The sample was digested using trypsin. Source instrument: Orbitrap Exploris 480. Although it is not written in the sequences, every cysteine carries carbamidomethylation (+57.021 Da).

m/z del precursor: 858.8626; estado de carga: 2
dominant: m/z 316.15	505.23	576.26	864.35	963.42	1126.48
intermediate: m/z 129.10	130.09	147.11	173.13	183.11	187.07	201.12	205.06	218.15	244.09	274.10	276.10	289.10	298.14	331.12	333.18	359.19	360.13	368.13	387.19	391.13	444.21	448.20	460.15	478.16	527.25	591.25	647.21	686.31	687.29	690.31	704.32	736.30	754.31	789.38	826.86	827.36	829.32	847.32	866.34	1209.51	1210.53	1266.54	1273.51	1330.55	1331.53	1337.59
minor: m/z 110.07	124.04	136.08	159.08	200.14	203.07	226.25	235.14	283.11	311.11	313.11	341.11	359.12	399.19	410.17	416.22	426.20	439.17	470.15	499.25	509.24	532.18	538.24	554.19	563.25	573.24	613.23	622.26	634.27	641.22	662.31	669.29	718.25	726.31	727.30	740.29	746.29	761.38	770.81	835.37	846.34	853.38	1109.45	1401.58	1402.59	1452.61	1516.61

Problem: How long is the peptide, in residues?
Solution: Its length is 16 residues.

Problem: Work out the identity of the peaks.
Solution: 864.35 y8, 1126.48 y10, 963.42 y9, 316.15 b3, 505.23 y5, 576.26 y6, 218.15 y2, 1266.54 y12-CH4SO, 298.14 b3-H2O, 129.10 y1-H2O, 704.32 y7, 1330.55 y12, 147.11 y1, 687.29 y7-NH3, 333.18 y3, 201.12 b2, 173.13 a2, 244.09 int(DAG), 847.32 y8-NH3, 276.10 int(AGM[Oxidation]), 391.13 int(DAGM[Oxidation]), 527.25 b6-CH4SO, 205.06 int(GM[Oxidation]), 827.36 p-CH4SO 2+ 13C, 1273.51 y11, 331.12 int(SDAG), 130.09 y1-NH3, 289.10 int(CQ), 360.13 int(CQA), 591.25 b6, 448.20 y4, 826.86 p-CH4SO 2+, 387.19 b4, 359.19 a4, 368.13 int(GM[Oxidation]Y), 444.21 b5, 187.07 int(DA), 274.10 int(SDA), 690.31 b7-CH4SO, 754.31 b7, 789.38 b8-CH4SO, 183.11 b2-H2O, 736.30 b7-H2O, 686.31 y7-H2O, 726.31 a7, 846.34 y8-H2O, 203.07 int(SD), 311.11 int(M[Oxidation]Y), 410.17 int(M[Oxidation]YV), 853.38 b8, 573.24 b6-H2O, 563.25 a6, 439.17 int(AGM[Oxidation]Y), 1402.59 y13 13C, 200.14 y2-H2O, 1109.45 y10-NH3, 159.08 int(DA-CO), 359.12 int(AGDD), 1401.58 y13, 136.08 imm Y, 1452.61 y14-CH4SO, 283.11 int(M[Oxidation]Y-CO), 416.22 a5, 835.37 b8-H2O, 1516.61 y14

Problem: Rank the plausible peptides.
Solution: LSDAGM[Oxidation]YVCQAGDDAK
Estimated confidence: confident, 99%